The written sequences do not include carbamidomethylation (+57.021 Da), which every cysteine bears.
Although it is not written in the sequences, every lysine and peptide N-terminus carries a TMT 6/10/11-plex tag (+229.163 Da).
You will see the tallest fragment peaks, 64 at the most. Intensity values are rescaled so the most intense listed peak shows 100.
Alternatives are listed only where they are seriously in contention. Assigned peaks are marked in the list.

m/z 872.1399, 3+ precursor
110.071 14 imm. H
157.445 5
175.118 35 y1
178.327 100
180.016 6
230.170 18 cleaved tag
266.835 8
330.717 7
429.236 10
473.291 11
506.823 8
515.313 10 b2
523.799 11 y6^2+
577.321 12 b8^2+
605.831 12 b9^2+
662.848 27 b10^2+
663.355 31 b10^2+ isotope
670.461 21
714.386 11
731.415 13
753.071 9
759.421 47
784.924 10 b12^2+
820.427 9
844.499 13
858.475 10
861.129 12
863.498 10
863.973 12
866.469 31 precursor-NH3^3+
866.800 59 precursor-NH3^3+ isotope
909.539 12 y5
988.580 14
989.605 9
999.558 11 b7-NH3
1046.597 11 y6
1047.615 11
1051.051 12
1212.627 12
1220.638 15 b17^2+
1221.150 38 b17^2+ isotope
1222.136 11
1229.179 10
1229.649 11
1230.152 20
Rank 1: ERPAYAVHGNMLHYVKDR
P(correct): 90%
Modifications: only the fixed ones
Molecular formula: C111[13C]8H186N32[15N]2O30S
Precursor error: -1.0 ppm
Share of listed intensity explained: 45%
Cleavages seen: 7 of 17
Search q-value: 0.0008
From protein: Coatomer subunit alpha (COPA, P53621)
Location: 322-339
Observed mass: 2613.398 Da
Residues the ladder does not order: E1-R2, P3-H8, M11-L12, Y14-D17

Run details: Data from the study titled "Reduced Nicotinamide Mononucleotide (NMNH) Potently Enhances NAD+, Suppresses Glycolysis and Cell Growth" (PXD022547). Sample from Homo sapiens. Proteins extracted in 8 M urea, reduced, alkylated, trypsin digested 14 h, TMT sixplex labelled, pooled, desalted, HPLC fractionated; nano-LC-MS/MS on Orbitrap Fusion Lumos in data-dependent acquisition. The sample: material: cultured cells. Peptides were generated by digestion with trypsin. The mass spectrometer used was Orbitrap Fusion Lumos, with HCD as the fragmentation method.